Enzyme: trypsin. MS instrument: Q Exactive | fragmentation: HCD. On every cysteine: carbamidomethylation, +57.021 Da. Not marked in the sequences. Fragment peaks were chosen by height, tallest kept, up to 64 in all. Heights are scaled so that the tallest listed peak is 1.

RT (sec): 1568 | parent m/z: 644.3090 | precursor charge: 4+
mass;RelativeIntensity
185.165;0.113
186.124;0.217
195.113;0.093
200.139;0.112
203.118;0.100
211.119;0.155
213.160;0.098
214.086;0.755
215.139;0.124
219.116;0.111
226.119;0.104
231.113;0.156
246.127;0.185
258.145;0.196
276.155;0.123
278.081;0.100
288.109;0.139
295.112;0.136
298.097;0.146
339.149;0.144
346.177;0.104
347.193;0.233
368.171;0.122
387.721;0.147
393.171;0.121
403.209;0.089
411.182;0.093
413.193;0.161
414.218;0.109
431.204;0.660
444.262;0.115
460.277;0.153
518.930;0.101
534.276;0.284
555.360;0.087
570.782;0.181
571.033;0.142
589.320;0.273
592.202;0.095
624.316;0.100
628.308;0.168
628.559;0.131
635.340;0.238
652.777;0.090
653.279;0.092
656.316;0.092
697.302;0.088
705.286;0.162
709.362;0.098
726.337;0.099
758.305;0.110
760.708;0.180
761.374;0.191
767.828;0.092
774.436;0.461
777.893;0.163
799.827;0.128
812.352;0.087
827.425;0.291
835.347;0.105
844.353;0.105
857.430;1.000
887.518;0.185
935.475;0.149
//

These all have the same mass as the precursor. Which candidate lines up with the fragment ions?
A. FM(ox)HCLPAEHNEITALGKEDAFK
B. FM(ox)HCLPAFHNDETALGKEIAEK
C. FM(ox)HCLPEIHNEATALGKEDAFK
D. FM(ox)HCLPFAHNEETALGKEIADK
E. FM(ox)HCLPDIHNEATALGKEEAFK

B
Tally of matched b and y ions: 5 for A, 18 for B, 5 for C, 8 for D and 5 for E.

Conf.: 0.99
Peak identities: 774.44 is y7, 589.32 is y5, 347.19 is y3, 258.15 is y2-H2O, 887.52 is y8, 570.78 is y20++++, 760.71 is y20+++, 628.31 is prec-CH4SO++++, 777.89 is y14++, 705.29 is b5, 231.11 is b2-CH4SO, 460.28 is y4, 935.48 is y17++, 387.72 is y7++, 571.03 is y20++++ isotope, 295.11 is b2, 628.56 is prec-CH4SO++++ isotope, 799.83 is b13-H2O++, 276.16 is y2, 368.17 is b3-CH4SO, 444.26 is y8++, 758.31 is b12++, 835.35 is b14-H2O++, 844.35 is b14++, 518.93 is y14+++, 709.36 is y13++, 592.20 is b4, 411.18 is internal HCL